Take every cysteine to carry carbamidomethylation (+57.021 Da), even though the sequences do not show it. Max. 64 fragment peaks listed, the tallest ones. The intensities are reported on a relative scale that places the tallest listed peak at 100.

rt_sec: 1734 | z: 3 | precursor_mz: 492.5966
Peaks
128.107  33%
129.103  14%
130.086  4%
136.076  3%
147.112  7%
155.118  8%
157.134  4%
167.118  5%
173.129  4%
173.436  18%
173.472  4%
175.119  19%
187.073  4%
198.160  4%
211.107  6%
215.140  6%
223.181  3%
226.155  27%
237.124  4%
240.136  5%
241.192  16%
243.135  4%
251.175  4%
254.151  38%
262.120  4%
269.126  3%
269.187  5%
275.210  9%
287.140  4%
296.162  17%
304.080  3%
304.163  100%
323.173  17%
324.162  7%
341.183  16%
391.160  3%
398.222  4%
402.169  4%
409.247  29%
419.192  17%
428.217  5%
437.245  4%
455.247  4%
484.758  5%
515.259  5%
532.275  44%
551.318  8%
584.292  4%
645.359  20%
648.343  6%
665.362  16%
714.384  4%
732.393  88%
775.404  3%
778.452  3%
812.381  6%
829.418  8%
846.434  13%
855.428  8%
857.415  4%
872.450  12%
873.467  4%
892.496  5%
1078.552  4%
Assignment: [+42.0106]-LLEGENINFEKK [75%]; alternatively none of these [25%]
Neutral mass: 1474.768 Da
Assignments: 128.107 a1, 129.103 y1-H2O, 130.086 y1-NH3, 147.112 y1, 241.192 a2, 251.175 b2-H2O, 269.187 b2, 275.210 y2, 398.222 b3, 437.245 b4-H2O, 455.247 b4, 551.318 y4, 584.292 b5, 648.343 y5-NH3, 665.362 y5, 778.452 y6, 892.496 y7, 1078.552 y9

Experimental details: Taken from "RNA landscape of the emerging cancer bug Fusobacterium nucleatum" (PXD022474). Material from Fusobacterium nucleatum subsp. nucleatum ATCC 23726 was analysed. Experimental condition: strain: ATCC 23726. The proteins underwent trypsin digestion. MS2 spectra: HCD, acquired on Orbitrap Fusion.